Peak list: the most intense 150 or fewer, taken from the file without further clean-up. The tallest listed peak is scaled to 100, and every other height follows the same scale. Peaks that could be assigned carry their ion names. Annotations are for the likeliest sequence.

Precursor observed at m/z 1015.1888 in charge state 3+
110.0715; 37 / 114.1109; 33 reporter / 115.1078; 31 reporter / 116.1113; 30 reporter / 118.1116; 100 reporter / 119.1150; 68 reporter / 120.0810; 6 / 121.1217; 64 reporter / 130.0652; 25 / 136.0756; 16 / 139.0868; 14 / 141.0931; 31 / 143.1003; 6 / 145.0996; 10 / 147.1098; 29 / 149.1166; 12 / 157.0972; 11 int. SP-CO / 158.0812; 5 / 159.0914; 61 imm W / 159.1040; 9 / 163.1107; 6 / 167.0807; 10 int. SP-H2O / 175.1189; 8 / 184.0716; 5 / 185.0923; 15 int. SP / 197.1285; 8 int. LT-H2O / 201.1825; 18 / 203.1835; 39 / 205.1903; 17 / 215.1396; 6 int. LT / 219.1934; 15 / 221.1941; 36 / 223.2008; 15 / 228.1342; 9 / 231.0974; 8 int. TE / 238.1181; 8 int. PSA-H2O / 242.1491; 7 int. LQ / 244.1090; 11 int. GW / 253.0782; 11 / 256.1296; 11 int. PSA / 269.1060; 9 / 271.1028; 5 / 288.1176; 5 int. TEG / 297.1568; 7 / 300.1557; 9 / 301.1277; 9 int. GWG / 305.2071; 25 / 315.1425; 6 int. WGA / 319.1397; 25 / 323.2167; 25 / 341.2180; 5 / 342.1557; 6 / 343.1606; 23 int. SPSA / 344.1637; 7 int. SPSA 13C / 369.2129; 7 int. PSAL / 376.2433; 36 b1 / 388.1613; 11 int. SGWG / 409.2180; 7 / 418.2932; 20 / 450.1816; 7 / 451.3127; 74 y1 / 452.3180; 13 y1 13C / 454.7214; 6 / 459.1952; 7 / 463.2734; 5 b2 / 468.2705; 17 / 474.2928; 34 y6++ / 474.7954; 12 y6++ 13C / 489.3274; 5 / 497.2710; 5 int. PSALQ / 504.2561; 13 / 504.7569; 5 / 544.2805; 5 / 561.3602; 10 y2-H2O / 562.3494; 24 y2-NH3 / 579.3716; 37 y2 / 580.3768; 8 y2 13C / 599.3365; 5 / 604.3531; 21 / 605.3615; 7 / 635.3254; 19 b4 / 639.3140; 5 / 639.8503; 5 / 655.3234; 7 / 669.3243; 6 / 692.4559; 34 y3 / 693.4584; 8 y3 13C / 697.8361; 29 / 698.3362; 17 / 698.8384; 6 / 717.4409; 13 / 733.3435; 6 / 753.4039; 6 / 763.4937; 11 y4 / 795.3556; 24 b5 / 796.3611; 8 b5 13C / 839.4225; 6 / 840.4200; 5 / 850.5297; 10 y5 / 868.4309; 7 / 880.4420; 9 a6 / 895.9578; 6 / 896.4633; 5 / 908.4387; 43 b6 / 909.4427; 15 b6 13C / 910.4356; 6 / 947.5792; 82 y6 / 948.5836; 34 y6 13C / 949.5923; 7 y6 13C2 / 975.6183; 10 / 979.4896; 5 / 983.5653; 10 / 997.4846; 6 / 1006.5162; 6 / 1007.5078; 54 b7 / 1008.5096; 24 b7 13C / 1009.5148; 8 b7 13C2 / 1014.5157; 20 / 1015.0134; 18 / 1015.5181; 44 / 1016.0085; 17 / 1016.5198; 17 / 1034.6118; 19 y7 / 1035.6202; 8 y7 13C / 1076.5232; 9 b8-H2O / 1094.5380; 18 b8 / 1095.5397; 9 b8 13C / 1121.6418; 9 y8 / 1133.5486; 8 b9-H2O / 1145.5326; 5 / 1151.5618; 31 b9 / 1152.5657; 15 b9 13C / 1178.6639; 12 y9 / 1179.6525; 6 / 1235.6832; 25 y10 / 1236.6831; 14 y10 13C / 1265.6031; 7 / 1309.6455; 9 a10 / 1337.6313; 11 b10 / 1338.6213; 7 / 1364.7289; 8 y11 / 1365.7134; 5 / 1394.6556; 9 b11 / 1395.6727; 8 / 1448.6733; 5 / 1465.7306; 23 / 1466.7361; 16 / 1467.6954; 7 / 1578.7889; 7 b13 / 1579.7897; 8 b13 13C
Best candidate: [iTRAQ8plex]-ASGDC[Carbamidomethyl]IVSGWGALTEGGSSPSALQK[iTRAQ8plex] (0.99)
Chemical formula: C116[13C]14H211N35[15N]2O44S | Precursor mass error: -3.2 ppm | Stretches of unproven order: G3-D4, A12-L13

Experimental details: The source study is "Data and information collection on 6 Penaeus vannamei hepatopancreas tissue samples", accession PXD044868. Sample origin: Penaeus vannamei. The protease here was trypsin. The mass spectrometer was Q Exactive HF.